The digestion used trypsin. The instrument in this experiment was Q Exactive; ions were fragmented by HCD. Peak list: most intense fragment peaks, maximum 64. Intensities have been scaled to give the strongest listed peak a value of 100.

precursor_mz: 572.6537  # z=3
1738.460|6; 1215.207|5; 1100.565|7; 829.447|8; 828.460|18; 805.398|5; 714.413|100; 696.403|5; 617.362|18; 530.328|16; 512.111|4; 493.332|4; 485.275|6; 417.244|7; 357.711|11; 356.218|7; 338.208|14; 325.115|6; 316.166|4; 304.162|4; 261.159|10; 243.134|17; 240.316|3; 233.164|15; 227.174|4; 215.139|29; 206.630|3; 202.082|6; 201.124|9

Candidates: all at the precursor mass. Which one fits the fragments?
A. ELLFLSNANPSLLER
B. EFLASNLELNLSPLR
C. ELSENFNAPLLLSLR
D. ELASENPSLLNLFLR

Answer A: ELLFLSNANPSLLER. Matched b and y fragment ions: 10 for A, 0 for B, 1 for C and 1 for D.

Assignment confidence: almost certain
Fragment annotation: 304.162 [y2] | 417.244 [y3] | 530.328 [y4] | 617.362 [y5] | 714.413 [y6] | 357.711 [y6^2] | 828.460 [y7] | 1100.565 [y10] | 243.134 [b2] | 356.218 [b3] | 696.403 [y6-18] | 338.208 [b3-18] | 485.275 [b4-18] | 215.139 [a2] | 201.124 [LS internal] | 202.082 [SN internal] | 227.174 [LL internal] | 233.164 [LF-28 internal] | 261.159 [LF internal]